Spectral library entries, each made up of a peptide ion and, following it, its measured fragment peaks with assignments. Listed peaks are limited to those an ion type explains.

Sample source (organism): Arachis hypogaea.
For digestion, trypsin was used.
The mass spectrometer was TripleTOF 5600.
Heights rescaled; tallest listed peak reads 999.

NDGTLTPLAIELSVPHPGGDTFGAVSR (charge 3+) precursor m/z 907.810
• m/z=1297.643 | abundance=999 | ann=y13
• m/z=1063.538 | abundance=703 | ann=y11
• m/z=282.182 | abundance=418 | ann=PLA internal
• m/z=230.077 | abundance=230 | ann=b2
• m/z=370.138 | abundance=212 | ann=b4-H2O
• m/z=737.392 | abundance=203 | ann=y7
• m/z=524.309 | abundance=168 | ann=PLAIE internal
• m/z=388.150 | abundance=136 | ann=b4
• m/z=287.101 | abundance=135 | ann=b3
• m/z=395.268 | abundance=128 | ann=PLAI internal
• m/z=2120.104 | abundance=117 | ann=y21
• m/z=314.171 | abundance=86 | ann=AIE internal
• m/z=327.130 | abundance=82 | ann=PGGD internal
• m/z=175.116 | abundance=81 | ann=y1
• m/z=383.233 | abundance=80 | ann=TPLA internal
• m/z=202.081 | abundance=74 | ann=a2
• m/z=1483.732 | abundance=74 | ann=y15
• m/z=2221.183 | abundance=69 | ann=y22
• m/z=1200.574 | abundance=68 | ann=y12
• m/z=1396.706 | abundance=64 | ann=y14
• m/z=110.070 | abundance=58 | ann=imm. H
• m/z=489.274 | abundance=57 | ann=y5
• m/z=213.051 | abundance=57 | ann=b2-NH3
• m/z=602.287 | abundance=54 | ann=b6
How sure: secure